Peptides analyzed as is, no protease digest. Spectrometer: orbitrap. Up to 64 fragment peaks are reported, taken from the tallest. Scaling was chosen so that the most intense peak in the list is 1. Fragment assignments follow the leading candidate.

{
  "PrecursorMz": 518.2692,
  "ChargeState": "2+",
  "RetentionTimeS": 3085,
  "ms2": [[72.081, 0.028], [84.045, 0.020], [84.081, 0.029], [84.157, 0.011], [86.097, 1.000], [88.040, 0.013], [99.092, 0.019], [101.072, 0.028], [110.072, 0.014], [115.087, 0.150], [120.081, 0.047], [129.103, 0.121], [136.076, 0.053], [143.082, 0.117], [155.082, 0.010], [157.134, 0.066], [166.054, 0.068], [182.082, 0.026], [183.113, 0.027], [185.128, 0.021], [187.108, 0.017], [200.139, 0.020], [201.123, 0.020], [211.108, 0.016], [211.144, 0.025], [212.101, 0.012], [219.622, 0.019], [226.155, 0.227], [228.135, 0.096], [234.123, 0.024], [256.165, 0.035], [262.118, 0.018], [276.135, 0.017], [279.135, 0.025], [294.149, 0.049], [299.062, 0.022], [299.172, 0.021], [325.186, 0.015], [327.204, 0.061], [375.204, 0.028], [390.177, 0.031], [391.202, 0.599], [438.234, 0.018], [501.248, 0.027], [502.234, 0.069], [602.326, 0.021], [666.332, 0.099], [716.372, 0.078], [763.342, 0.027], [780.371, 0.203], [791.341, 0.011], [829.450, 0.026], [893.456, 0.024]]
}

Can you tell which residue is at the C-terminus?
The residue is methionine (M).

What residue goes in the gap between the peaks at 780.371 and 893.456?
The gap amounts to 113.085; the matching residue is leucine or isoleucine (L/I) at residue mass 113.084.

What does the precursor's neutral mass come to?
The expression (m/z − 1.00728) × 2 evaluates to 1034.524 Da.

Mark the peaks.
{"86.097": "imm L/I", "391.202": "y3", "226.155": "int(PK)", "780.371": "y6", "115.087": "a2", "143.082": "b2", "666.332": "y5", "228.135": "int(IN)", "716.372": "y6-CH4SO", "502.234": "y4-NH3", "166.054": "y1", "157.134": "int(AI-CO)", "327.204": "y3-CH4SO", "294.149": "y2", "120.081": "imm F", "256.165": "b3", "390.177": "int(NFQ)", "84.081": "imm K-NH3", "101.072": "imm Q", "375.204": "int(INF)", "763.342": "y6-NH3", "501.248": "y4-H2O", "234.123": "int(NF-CO)", "893.456": "y7", "299.172": "int(AIN)", "185.128": "int(AI)", "200.139": "int(IN-CO)", "84.045": "imm Q-NH3", "262.118": "int(NF)", "276.135": "int(FQ)"}

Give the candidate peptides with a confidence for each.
{"AAINFQPKM[Oxidation]": 0.99}

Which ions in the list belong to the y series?
y1, y2, y3, y5, y6 and y7.

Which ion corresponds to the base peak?
Ion imm L/I is the peak at m/z 86.097: the immonium ion of leucine or isoleucine.

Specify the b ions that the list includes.
b2 and b3.